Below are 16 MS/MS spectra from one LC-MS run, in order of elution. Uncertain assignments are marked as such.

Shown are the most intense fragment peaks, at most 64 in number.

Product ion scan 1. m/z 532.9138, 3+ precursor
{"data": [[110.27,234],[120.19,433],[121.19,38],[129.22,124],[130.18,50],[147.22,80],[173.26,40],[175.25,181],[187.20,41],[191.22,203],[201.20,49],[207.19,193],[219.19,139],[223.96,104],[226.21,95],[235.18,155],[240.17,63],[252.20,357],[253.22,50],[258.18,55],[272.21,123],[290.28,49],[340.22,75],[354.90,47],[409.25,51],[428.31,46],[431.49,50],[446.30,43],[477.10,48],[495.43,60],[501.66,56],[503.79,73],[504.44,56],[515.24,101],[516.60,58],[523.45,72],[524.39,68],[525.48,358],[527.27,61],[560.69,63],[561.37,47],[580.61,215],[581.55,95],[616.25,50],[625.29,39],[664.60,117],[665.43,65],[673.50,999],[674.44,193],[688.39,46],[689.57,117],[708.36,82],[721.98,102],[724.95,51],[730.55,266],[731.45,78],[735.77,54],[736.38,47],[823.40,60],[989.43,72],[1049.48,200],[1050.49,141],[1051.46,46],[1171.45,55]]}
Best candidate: HNPQNPSW[+3.9949]ADRDR
Certainty: 85%
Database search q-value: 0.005
Measured neutral mass: 1595.720 Da
Peak labels: 110.27 [immonium H], 175.25 [y1 or b3++], 223.96 [a2 or y3++], 235.18 [b2-NH3], 252.20 [b2], 272.21 [y2-H2O], 290.28 [y2], 428.31 [y3-H2O], 446.30 [y3], 477.10 [b4], 503.79 [y8++], 560.69 [y9++], 561.37 [y4], 664.60 [y11-H2O++], 673.50 [y11++], 688.39 [b6], 730.55 [y12++]

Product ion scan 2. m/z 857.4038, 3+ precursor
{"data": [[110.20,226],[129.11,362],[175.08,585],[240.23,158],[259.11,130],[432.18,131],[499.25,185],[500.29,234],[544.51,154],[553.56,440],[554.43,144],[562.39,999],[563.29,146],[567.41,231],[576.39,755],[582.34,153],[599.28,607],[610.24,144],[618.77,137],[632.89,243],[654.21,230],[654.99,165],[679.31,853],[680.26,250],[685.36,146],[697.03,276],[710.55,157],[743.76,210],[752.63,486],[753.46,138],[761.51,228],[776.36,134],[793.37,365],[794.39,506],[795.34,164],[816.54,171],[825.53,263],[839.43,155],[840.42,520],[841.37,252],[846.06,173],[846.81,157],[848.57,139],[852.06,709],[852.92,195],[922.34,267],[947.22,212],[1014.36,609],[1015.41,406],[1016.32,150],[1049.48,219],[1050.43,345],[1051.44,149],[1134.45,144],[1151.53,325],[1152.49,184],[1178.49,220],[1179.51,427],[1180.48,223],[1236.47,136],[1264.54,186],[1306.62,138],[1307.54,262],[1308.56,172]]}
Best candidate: EELERENNHLKEQQNGW[+3.9949]QER
Certainty: 85%
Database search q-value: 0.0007
Measured neutral mass: 2569.190 Da
Peak labels: 110.20 [immonium H], 175.08 [y1], 259.11 [b2], 432.18 [y3], 576.39 [b9++], 632.89 [b10++], 654.21 [y10++], 679.31 [y5], 680.26 [y5 isotope], 697.03 [b11++], 710.55 [y11++], 761.51 [b12++], 776.36 [y6-NH3], 793.37 [y6], 816.54 [b13-H2O++], 825.53 [b13++], 1014.36 [b8], 1015.41 [b8 isotope], 1049.48 [y8], 1134.45 [b9-NH3 or b18++], 1151.53 [b9], 1152.49 [b9 isotope], 1178.49 [y9], 1264.54 [b10], 1306.62 [y10]

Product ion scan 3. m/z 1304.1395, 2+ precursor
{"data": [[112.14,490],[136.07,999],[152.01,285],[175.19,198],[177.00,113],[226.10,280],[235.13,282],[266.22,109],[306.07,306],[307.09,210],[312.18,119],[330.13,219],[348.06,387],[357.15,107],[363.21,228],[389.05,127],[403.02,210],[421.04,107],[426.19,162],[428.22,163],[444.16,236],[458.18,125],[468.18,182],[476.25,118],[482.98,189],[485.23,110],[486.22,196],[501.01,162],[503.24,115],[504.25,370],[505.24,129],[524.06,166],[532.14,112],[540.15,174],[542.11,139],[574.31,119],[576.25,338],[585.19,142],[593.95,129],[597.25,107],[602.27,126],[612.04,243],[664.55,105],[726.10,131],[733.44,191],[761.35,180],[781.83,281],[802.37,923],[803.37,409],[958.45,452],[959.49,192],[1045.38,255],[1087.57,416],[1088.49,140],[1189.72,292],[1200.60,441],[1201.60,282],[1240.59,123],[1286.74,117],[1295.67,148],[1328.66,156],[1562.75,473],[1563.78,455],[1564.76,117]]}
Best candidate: NN[+0.9840]GSEVQSLDPHKIEGVPESNISR
Certainty: 95%
Measured neutral mass: 2606.264 Da
Peak labels: 175.19 [y1], 357.15 [b4-NH3 or y3-H2O], 485.23 [b5-H2O], 486.22 [b5-NH3], 503.24 [b5], 576.25 [y5], 585.19 [b6-NH3], 602.27 [b6], 733.44 [y13++], 781.83 [y14++], 802.37 [y7], 803.37 [y7 isotope], 958.45 [y9], 959.49 [y9 isotope], 1045.38 [b10], 1087.57 [y10], 1088.49 [y10 isotope], 1189.72 [y22++], 1200.60 [y11], 1201.60 [y11 isotope], 1328.66 [y12], 1562.75 [y14], 1563.78 [y14 isotope]

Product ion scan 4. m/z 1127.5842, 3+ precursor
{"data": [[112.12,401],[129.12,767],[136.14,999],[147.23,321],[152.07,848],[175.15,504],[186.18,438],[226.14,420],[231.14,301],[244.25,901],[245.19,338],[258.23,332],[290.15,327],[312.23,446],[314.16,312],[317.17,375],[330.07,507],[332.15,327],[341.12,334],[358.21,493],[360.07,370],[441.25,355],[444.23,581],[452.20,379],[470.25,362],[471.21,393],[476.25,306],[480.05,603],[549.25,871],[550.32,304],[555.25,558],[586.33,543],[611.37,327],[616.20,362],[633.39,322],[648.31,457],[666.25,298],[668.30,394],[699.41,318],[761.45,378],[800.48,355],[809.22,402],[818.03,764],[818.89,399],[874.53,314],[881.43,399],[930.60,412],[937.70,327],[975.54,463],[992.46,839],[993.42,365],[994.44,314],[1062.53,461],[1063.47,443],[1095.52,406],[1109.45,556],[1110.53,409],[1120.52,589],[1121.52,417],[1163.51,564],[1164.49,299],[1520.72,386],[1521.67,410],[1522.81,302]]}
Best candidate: YSVLEREDKPTTSKPGAPFITSTLQQAASTR isolated at M+1
Certainty: 35%
Measured neutral mass: 3379.731 Da (M+1 peak)
Peak labels: 136.14 [immonium Y], 175.15 [y1], 332.15 [b3-H2O], 633.39 [y6], 761.45 [y7], 818.03 [b14++], 874.53 [y8], 930.60 [b17++], 937.70 [y18++], 975.54 [y9], 992.46 [b8], 993.42 [b8 isotope], 1062.53 [y10], 1109.45 [b20++], 1120.52 [b9], 1121.52 [b9 isotope], 1163.51 [y11], 1164.49 [y11 isotope], 1520.72 [y14], 1521.67 [y14 isotope]

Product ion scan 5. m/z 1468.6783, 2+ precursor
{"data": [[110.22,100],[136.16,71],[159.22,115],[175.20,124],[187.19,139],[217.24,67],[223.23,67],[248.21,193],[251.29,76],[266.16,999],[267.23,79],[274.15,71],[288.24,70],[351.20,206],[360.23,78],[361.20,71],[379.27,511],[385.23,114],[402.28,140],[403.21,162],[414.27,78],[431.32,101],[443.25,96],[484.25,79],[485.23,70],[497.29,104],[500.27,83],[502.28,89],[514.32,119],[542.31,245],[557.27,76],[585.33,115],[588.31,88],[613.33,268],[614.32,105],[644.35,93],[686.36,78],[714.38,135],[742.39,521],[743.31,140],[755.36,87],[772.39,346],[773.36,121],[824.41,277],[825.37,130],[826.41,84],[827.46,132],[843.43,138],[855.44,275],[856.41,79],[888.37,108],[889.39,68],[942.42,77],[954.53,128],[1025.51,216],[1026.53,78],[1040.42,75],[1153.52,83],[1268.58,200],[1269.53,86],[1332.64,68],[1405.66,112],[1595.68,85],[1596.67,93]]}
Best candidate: SVTDVDSGESVSIPTEDISEPM[+15.9949]FHQGR isolated at M+1
Certainty: 90%
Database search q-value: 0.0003
Measured neutral mass: 2935.342 Da (M+1 peak)
Peak labels: 110.22 [immonium H], 159.22 [a2], 175.20 [y1], 187.19 [b2], 288.24 [b3], 360.23 [y3], 385.23 [b4-H2O], 403.21 [b4], 484.25 [b5-H2O], 497.29 [y4], 502.28 [b5], 644.35 [y5], 686.36 [b7-H2O], 888.37 [y7], 889.39 [y7 isotope], 1332.64 [y11]

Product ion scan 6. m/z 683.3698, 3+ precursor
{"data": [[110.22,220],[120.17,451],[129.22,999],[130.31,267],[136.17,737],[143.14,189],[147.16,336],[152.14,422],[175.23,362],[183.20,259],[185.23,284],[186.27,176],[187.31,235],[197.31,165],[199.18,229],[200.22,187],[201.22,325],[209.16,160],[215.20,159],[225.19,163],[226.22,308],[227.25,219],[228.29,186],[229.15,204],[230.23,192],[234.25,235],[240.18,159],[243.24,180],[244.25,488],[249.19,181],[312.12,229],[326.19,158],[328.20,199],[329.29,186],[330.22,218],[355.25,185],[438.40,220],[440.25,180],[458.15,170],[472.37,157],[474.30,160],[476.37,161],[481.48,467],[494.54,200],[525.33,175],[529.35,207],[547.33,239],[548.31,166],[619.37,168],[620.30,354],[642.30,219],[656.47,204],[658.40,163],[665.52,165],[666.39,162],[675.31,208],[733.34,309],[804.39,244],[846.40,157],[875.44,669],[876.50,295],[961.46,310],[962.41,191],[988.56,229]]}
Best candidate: M[+15.9949]N[+0.9840]KTQLIDVIAEKAELSK
Certainty: 80%
Not ruled out: M[+15.9949]NKTQ[+0.9840]LIDVIAEKAELSK 20%
Measured neutral mass: 2047.088 Da
Peak labels (top candidate): 120.17 [a1], 147.16 [y1], 234.25 [y2], 330.22 [y3-NH3 or y9+++], 438.40 [y8++], 476.37 [y4], 481.48 [b8++], 547.33 [y5], 620.30 [b5], 658.40 [y12++ or y6-NH3], 675.31 [y6], 733.34 [b6], 804.39 [y7], 846.40 [b7], 875.44 [y8], 876.50 [y8 isotope], 961.46 [b8], 962.41 [b8 isotope], 988.56 [y9]

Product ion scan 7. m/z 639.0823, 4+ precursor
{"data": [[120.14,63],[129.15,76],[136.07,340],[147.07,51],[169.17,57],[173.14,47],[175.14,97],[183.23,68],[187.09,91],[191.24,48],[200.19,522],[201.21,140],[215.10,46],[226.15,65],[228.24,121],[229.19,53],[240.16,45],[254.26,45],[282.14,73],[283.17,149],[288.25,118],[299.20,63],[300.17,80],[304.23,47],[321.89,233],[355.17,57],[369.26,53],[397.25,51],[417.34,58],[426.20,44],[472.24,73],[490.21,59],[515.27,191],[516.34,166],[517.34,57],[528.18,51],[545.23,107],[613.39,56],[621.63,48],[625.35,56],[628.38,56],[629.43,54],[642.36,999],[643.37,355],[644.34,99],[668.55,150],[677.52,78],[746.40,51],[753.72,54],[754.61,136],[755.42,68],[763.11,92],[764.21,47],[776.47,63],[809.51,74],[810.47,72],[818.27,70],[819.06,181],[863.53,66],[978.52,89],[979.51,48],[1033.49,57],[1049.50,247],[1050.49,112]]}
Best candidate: EGIW[+3.9949]IEKLEHNPGQYIPQELR
Certainty: 90%
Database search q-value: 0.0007
Measured neutral mass: 2552.300 Da
Peak labels: 136.07 [immonium Y], 169.17 [b2-H2O], 175.14 [y1], 187.09 [b2], 282.14 [b3-H2O], 283.17 [b3-NH3], 288.25 [y2], 300.17 [b3], 321.89 [y5++], 417.34 [y3], 472.24 [b4-H2O], 490.21 [b4], 545.23 [y4], 625.35 [y5-NH3], 642.36 [y5], 643.37 [y5 isotope], 668.55 [b11-H2O++], 677.52 [b11++], 754.61 [b13++]

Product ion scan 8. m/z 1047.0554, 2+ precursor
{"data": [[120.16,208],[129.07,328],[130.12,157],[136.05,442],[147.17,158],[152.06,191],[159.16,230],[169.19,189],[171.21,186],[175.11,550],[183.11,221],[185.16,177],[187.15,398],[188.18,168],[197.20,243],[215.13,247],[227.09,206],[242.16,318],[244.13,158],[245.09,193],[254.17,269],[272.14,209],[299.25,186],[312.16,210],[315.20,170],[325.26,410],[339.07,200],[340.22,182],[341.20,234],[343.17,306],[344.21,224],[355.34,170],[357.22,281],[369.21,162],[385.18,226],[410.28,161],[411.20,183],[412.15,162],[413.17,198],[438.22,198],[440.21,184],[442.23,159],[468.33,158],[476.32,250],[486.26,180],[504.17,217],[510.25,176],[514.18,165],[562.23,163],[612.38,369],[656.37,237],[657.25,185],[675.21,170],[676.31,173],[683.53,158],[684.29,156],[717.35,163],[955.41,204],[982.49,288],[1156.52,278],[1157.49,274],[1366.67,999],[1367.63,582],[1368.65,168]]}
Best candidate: AGLTLGVDPLGGSGIEYW[+3.9949]KR
Certainty: 40%
Measured neutral mass: 2092.096 Da
Peak labels: 129.07 [b2], 136.05 [immonium Y], 175.11 [y1], 242.16 [b3], 315.20 [a4], 325.26 [b4-H2O], 343.17 [b4], 438.22 [b5-H2O], 476.32 [y3-NH3], 612.38 [b7], 656.37 [y4], 955.41 [y7], 1156.52 [y10], 1366.67 [y12], 1367.63 [y12 isotope]

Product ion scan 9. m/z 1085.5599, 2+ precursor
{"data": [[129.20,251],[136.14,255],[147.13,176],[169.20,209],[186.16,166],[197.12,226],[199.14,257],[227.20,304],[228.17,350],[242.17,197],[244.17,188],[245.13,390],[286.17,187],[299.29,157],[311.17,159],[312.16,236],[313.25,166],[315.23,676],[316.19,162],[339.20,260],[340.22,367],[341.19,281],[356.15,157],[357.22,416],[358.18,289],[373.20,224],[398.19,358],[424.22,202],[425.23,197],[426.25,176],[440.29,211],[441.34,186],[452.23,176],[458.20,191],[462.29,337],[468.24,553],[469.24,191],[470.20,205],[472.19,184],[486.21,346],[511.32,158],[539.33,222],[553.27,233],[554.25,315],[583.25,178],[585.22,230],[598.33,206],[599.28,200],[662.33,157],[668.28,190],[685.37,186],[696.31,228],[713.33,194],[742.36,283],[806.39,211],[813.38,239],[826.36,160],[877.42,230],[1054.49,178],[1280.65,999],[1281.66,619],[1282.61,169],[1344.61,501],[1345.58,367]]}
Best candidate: AGLN[+0.9840]EINLPELQAGSSIM[+15.9949]PAK
Certainty: 95%
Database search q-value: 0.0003
Measured neutral mass: 2169.105 Da
Peak labels: 129.20 [b2 or y1-H2O], 147.13 [y1], 242.17 [b3], 315.23 [y3], 339.20 [b4-H2O], 340.22 [b4-NH3], 357.22 [b4], 458.20 [a5], 462.29 [y4], 468.24 [b5-H2O], 486.21 [b5], 662.33 [y6], 685.37 [a7], 696.31 [b7-NH3], 713.33 [b7], 806.39 [y8], 826.36 [b8], 877.42 [y9], 1344.61 [y13], 1345.58 [y13 isotope]

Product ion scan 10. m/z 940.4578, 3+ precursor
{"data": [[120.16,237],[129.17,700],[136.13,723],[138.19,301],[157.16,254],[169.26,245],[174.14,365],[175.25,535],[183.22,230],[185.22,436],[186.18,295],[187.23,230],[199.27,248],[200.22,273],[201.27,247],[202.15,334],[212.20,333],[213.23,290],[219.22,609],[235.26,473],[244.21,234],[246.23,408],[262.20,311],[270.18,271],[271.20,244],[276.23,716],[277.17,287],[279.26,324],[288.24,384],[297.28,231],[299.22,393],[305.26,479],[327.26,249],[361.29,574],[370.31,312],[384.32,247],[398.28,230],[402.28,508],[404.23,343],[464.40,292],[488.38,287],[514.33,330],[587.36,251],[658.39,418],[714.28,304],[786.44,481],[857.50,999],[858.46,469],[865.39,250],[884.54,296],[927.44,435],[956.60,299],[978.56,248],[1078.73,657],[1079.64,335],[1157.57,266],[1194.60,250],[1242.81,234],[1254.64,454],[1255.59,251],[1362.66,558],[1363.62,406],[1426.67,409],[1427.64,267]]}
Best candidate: ASYTM[+15.9949]EFLKYDEAPSNVAQAVIEAR
Certainty: 90%
Measured neutral mass: 2818.352 Da
Peak labels: 120.16 [immonium F], 136.13 [immonium Y], 157.16 [y1-H2O], 175.25 [y1], 246.23 [y2], 488.38 [y4], 587.36 [y5], 658.39 [y6], 786.44 [y7], 857.50 [y8], 858.46 [y8 isotope], 956.60 [y9], 978.56 [y18-H2O++], 1157.57 [y11], 1254.64 [y12], 1255.59 [y12 isotope]

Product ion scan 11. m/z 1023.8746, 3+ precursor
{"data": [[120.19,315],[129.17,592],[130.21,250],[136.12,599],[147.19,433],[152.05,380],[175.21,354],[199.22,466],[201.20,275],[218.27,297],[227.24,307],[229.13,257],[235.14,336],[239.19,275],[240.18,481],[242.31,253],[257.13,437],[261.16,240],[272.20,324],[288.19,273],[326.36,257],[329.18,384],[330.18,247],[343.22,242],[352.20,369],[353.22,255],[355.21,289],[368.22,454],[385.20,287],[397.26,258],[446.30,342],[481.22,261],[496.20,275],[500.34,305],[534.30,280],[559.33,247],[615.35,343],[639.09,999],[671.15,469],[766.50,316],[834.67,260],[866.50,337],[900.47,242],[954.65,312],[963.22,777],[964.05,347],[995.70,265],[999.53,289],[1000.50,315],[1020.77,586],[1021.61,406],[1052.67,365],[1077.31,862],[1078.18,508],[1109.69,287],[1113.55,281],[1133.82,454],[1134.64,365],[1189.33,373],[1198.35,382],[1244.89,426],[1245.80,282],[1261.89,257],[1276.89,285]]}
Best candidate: LLQQQQIIDQ[+0.9840]ELYDM[+15.9949]LSARPLGVQPR
Certainty: 50%
Not ruled out: LLQQQQIIDQELYDM[+15.9949]LSARPLGVQPR isolated at M+1 15%; LLQQQQIIDQELYDM[+15.9949]LSARPLGVQ[+0.9840]PR 10%
Measured neutral mass: 3068.602 Da
Peak labels (top candidate): 136.12 [immonium Y], 175.21 [y1], 199.22 [a2], 227.24 [b2], 242.31 [b4++], 272.20 [y2], 355.21 [b3], 481.22 [y4-H2O], 766.50 [y7], 866.50 [y15++], 995.70 [y17++ or b16++], 1109.69 [y19++]

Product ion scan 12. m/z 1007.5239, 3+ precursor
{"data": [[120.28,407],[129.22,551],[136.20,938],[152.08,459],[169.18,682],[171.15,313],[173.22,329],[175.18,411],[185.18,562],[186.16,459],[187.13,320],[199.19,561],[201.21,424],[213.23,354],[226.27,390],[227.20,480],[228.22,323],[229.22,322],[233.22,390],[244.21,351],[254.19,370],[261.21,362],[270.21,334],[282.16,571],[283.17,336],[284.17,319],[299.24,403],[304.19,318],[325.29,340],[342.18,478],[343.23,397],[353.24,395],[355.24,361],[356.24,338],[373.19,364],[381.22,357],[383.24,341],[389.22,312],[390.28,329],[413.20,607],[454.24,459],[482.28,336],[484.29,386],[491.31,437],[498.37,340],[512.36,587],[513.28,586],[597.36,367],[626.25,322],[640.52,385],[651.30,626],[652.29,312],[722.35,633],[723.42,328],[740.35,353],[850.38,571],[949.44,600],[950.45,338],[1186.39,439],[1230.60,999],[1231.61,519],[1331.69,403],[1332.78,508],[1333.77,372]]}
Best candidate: QILPEANSQIVGFRYFNVYGPREGHK isolated at M+1
Certainty: 45%
Measured neutral mass: 3019.550 Da (M+1 peak)
Peak labels: 120.28 [immonium F], 136.20 [immonium Y], 355.24 [b3], 626.25 [y5]

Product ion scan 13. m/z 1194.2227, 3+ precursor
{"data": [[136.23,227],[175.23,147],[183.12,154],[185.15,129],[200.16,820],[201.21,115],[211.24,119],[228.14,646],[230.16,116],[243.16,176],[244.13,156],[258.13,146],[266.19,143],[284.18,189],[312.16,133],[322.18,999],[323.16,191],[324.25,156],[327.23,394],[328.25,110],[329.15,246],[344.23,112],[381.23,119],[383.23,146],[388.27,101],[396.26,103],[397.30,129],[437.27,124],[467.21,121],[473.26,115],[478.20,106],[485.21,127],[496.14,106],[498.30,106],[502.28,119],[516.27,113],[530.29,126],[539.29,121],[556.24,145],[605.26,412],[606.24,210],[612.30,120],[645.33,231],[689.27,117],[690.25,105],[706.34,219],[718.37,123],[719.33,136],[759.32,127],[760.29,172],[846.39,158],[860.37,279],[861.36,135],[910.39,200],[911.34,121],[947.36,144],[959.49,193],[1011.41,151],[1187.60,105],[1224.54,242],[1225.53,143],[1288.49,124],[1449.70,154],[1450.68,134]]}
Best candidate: YASAN[+0.9840]QTPLLIEATSNQVDQFGGYTGM[+15.9949]TPADFR
Certainty: 45%
Not ruled out: YASANQTPLLIEATSN[+0.9840]QVDQFGGYTGM[+15.9949]TPADFR 15%; YASANQ[+0.9840]TPLLIEATSNQVDQFGGYTGM[+15.9949]TPADFR 10%; YASANQTPLLIEATSNQVDQFGGYTGM[+15.9949]TPADFR isolated at M+1 5%
Measured neutral mass: 3579.646 Da
Peak labels (top candidate): 175.23 [y1], 322.18 [y2 or b3], 437.27 [y3], 605.26 [y5], 606.24 [y5 isotope], 689.27 [y6-NH3], 706.34 [y6], 718.37 [y13++], 719.33 [b7-H2O], 910.39 [y8], 911.34 [y8 isotope], 947.36 [b9], 1011.41 [y9], 1288.49 [y12]

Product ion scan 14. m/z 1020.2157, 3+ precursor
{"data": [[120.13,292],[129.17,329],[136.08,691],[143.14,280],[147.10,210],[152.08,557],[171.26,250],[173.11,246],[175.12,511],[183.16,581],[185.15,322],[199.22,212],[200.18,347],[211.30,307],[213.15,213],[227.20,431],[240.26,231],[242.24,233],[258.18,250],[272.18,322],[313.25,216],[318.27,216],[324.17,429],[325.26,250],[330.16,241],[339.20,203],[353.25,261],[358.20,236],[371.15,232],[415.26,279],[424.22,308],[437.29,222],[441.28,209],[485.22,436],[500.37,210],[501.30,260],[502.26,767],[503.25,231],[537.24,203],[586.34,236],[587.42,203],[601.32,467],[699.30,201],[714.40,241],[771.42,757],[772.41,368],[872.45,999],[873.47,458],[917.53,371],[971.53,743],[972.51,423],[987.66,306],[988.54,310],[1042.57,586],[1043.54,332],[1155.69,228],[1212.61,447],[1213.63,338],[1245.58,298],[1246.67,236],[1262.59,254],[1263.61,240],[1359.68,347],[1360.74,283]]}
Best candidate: QAGIALAGGHSIDAPEPIFGLAVTGIVPTER isolated at M+1
Certainty: 80%
Not ruled out: Q[+0.9840]AGIALAGGHSIDAPEPIFGLAVTGIVPTER 5%
Measured neutral mass: 3057.625 Da (M+1 peak)
Peak labels (top candidate): 120.13 [immonium F], 175.12 [y1], 200.18 [b2], 313.25 [b7++], 353.25 [b4-NH3], 358.20 [y6++], 424.22 [b5-NH3], 441.28 [b5], 485.22 [y4-NH3], 502.26 [y4], 503.25 [y4 isotope], 537.24 [b6-NH3], 601.32 [y5], 714.40 [y6], 771.42 [y7], 772.41 [y7 isotope], 872.45 [y8], 873.47 [y8 isotope], 971.53 [y9], 972.51 [y9 isotope], 1042.57 [y10], 1043.54 [y10 isotope], 1155.69 [y11], 1212.61 [y12], 1213.63 [y12 isotope], 1245.58 [b14-NH3], 1246.67 [b14-NH3 isotope], 1262.59 [b14], 1263.61 [b14 isotope], 1359.68 [y13 or b15]

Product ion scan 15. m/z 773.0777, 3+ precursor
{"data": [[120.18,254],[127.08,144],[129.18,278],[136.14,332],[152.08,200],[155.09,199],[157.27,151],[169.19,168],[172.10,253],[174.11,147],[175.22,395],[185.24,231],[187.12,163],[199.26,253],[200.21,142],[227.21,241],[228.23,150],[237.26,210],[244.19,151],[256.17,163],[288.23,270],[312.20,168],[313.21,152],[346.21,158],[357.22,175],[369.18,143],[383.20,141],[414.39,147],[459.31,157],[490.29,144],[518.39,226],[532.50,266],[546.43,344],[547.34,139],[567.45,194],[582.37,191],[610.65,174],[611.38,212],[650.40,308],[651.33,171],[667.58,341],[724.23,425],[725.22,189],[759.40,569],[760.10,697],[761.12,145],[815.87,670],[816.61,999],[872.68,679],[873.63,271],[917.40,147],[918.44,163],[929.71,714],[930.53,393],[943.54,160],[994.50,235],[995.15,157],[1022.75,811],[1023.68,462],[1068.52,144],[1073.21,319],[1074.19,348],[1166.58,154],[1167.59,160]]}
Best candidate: GNTGEN[+0.9840]LLALLEGRLDNVVYR
Certainty: 40%
Not ruled out: GNTGENLLALLEGRLDNVVYR isolated at M+1 30%; GNTGENLLALLEGRLDN[+0.9840]VVYR 15%
Measured neutral mass: 2316.211 Da
Peak labels (top candidate): 136.14 [immonium Y], 155.09 [b2-NH3], 172.10 [b2], 175.22 [y1], 256.17 [b3-NH3], 312.20 [b4-H2O], 383.20 [y6++], 459.31 [b5], 546.43 [y9++], 582.37 [y15+++], 650.40 [y5], 651.33 [y5 isotope], 667.58 [y11++], 724.23 [y12++], 759.40 [y13++], 815.87 [y14++], 872.68 [y15++], 994.50 [y17++]

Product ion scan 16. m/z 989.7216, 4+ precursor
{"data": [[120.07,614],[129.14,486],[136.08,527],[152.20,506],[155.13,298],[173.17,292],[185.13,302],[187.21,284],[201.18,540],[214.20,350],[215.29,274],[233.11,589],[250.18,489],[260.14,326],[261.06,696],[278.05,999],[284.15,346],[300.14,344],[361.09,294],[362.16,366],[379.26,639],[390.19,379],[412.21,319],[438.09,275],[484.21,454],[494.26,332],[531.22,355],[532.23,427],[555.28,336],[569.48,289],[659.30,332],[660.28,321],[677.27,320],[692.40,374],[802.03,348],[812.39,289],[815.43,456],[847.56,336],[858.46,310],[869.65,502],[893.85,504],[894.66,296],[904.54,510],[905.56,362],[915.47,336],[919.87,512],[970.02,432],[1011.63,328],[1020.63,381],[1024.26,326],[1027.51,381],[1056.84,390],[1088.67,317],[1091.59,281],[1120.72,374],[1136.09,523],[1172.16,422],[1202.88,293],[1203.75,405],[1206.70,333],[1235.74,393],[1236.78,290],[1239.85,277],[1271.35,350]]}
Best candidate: NYTPYEGDESFLAGATEATTTLW[+3.9949]DKVM[+15.9949]EGVKLENR
Certainty: 40%
Measured neutral mass: 3954.857 Da
Peak labels: 120.07 [immonium F], 136.08 [immonium Y], 250.18 [a2], 278.05 [b2], 361.09 [b3-H2O], 379.26 [b3], 531.22 [y4], 659.30 [y5], 812.39 [y13++], 815.43 [y7], 847.56 [y23+++], 1020.63 [y17++], 1091.59 [y9], 1120.72 [y19++], 1206.70 [y21++]

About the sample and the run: Organism(s): Escherichia coli. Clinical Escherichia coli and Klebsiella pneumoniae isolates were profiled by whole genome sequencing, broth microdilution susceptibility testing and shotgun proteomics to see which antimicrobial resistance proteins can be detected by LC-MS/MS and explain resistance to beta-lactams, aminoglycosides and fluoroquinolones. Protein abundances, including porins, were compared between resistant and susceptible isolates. Sample details: material: cell pellet; medium: Mueller-Hinton II broth; time: overnight culture. Proteolysis: trypsin. MS instrument: Orbitrap Fusion Lumos | fragmentation: HCD. Fragment tolerance: 0.5 m/z.